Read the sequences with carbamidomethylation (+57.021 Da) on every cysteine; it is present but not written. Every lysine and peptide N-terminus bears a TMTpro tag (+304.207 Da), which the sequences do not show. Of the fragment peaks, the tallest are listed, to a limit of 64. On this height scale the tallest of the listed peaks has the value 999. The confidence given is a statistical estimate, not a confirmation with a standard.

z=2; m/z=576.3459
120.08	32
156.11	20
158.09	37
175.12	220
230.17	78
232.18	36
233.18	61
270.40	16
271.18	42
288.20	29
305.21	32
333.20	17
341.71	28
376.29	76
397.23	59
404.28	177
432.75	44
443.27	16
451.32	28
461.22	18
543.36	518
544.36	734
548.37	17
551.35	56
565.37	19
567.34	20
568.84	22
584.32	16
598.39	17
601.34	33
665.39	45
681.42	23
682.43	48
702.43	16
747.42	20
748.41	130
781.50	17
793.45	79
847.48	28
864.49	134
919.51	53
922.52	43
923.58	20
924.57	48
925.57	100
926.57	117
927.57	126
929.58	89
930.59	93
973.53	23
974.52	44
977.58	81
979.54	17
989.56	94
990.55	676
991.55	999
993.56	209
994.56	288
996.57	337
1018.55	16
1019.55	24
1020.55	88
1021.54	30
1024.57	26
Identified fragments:
ion	m/z
Imm-F	120.08
y1-NH3	158.09
y1	175.12
y2-NH3	271.18
y2	288.20
intact tag	305.21
a1	376.29
b1	404.28
b2	551.35
precursor-H2O++	567.34
y5-NH3	584.32
y5	601.34
b3	665.39
y6	748.41
b4	793.45
b5	864.49
b6	977.58
Best match: VFNQAIR
Chance of being right: 99%
Modified residues: only the fixed ones; Elemental formula: C46[13C]7H87N13[15N]2O13; Share of listed intensity explained: 18%; Backbone bonds with an ion: 6 of 6; From protein: Cytoplasmic FMR1-interacting protein 2 (Cyfip2, Q5SQX6); Location: 470-476; Measured neutral mass: 1150.677 Da; Residues whose order the peaks leave open: none

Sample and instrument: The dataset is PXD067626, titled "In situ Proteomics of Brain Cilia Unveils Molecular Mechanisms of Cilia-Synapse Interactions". Sample: Mus musculus. The sample: extract: streptavidin-enriched biotinylated proteins; fraction: fraction 11. The digest was prepared with trypsin. Fragmentation technique: HCD.